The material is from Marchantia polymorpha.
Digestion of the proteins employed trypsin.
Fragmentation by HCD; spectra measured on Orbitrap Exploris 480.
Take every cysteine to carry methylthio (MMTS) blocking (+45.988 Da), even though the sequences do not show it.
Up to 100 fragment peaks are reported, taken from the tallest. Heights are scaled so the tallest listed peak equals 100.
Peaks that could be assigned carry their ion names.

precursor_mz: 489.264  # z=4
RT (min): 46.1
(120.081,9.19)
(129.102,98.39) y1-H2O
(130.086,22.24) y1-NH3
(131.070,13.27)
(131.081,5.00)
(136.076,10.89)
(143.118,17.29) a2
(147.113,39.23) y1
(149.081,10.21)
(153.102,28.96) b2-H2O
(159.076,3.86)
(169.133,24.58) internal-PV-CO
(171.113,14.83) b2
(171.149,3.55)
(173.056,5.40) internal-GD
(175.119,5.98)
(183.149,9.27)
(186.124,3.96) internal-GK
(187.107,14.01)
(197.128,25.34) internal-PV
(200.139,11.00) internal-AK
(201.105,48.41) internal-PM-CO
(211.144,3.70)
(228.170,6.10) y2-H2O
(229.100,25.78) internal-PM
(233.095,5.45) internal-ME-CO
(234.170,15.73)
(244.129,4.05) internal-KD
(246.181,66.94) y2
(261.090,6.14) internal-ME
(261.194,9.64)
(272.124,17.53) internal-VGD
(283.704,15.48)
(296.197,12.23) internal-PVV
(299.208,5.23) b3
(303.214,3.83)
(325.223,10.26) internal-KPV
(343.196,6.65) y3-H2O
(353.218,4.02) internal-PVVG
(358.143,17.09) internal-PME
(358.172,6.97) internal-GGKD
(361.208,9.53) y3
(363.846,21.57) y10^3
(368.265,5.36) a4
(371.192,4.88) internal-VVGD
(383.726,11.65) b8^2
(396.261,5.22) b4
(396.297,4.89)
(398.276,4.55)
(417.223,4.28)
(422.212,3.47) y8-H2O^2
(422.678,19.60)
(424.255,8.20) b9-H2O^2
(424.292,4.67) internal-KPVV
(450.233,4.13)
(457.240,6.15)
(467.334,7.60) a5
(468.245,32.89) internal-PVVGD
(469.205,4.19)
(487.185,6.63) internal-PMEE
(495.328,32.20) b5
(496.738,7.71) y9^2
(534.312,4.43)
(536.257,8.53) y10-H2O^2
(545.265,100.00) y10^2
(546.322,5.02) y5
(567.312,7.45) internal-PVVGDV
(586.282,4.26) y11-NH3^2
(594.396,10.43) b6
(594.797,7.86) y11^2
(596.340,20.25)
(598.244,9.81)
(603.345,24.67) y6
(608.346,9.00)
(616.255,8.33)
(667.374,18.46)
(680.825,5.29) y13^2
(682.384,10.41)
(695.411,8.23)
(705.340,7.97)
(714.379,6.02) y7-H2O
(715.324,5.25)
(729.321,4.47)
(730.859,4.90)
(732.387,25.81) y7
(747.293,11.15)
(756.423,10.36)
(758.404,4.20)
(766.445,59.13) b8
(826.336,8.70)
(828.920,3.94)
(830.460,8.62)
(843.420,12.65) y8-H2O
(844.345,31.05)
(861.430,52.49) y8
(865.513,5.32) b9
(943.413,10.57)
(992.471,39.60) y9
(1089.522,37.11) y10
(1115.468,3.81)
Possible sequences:
* VAKPVVGDVPMEEGGKDVK [99%]
Mods: none
Intensity explained: 74%
Cleavages seen: 15 of 18
Observed mass: 1953.027 Da
Stretches of unproven order: V1-A2, G7-D8, G15-K16